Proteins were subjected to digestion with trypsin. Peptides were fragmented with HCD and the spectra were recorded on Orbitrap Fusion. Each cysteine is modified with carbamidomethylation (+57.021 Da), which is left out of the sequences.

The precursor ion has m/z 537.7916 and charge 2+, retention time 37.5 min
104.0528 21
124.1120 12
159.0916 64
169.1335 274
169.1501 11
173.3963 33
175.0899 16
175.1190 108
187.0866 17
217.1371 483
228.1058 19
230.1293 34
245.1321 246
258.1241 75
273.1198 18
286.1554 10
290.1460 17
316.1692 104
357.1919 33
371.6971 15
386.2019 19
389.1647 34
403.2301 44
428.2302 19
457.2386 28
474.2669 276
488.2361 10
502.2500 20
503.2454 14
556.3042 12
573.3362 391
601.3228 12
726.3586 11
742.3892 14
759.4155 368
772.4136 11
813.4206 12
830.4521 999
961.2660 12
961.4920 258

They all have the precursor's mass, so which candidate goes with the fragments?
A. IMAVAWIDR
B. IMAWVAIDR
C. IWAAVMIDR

Chosen: B (IMAWVAIDR). The counts of b and y ions that match are 8 for A, 12 for B and 4 for C.

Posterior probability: 99%
Peak assignments: y7 = 830.4521 | a2 = 217.1371 | y5 = 573.3362 | y6 = 759.4155 | y4 = 474.2669 | y8 = 961.4920 | b2 = 245.1321 | y1 = 175.1190 | b3 = 316.1692 | internal AW = 258.1241 | imm. W = 159.0916 | y3 = 403.2301 | internal MAW = 389.1647 | internal AW-CO = 230.1293 | internal AWV = 357.1919 | y4-NH3 = 457.2386 | imm. M = 104.0528 | b4 = 502.2500 | y3-NH3 = 386.2019 | internal AWVA = 428.2302 | y2-NH3 = 273.1198 | y2 = 290.1460 | y6-NH3++ = 371.6971 | y6-NH3 = 742.3892 | y7-NH3 = 813.4206 | b5 = 601.3228 | y5-NH3 = 556.3042 | internal MAWV = 488.2361 | internal WV = 286.1554